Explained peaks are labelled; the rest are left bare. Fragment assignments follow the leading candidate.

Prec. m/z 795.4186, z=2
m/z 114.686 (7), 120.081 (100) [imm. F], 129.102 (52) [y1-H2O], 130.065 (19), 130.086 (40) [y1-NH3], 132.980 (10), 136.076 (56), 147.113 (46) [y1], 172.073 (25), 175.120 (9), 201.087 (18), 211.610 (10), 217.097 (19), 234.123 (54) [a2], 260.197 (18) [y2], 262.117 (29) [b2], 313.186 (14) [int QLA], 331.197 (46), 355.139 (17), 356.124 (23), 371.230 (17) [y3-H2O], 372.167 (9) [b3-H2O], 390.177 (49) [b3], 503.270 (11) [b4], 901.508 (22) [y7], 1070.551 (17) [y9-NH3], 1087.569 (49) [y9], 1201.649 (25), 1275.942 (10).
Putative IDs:
#1 NFQLADQIRDELK (confident)
Precursor error: +1.1 ppm

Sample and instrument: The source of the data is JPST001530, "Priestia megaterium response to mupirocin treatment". Sample source (organism): Priestia megaterium NBRC 15308 = ATCC 14581. The enzyme used for digestion was trypsin. The instrument used was Q Exactive.